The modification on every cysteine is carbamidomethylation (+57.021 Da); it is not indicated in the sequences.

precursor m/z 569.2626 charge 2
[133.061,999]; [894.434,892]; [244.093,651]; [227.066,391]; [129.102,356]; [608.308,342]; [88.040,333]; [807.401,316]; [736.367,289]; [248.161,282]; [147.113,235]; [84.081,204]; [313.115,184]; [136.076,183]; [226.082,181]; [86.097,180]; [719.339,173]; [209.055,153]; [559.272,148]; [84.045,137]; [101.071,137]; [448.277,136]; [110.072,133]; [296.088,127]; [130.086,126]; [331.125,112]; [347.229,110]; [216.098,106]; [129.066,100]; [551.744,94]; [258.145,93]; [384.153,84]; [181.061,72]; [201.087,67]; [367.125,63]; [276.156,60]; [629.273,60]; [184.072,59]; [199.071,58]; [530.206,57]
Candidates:
1. DQSAQCTVTK	0.99
Modifications: only the fixed ones | Chemical formula: C44H76N14O19S | Theoretical neutral mass: 1136.5132 Da | Share of listed intensity explained: 68% | Bond coverage: 8 of 9 | Taxon: Mus musculus | Measured neutral mass: 1136.511 Da
Peak assignments:
  894.434 y8
  244.093 b2
  227.066 b2-NH3
  129.102 y1-H2O
  608.308 y5
  88.040 a1
  807.401 y7
  736.367 y6
  248.161 y2
  147.113 y1
  84.081 imm(K-NH3)
  313.115 b3-H2O
  226.082 b2-H2O
  719.339 y6-NH3
  84.045 imm(Q-NH3)
  101.071 imm(Q)
  448.277 y4
  130.086 y1-NH3
  331.125 b3
  347.229 y3
  216.098 a2
  384.153 b4-H2O

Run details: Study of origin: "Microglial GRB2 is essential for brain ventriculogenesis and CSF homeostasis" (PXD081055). Origin (species): Mus musculus. Sample details: material: whole brain; genotype: microglia-specific Grb2 knockout (Cx3cr1-Cre Grb2 fl/fl); health: hydrocephalus. Peptides were generated by digestion with trypsin. Data were collected with HCD fragmentation on Q Exactive Plus.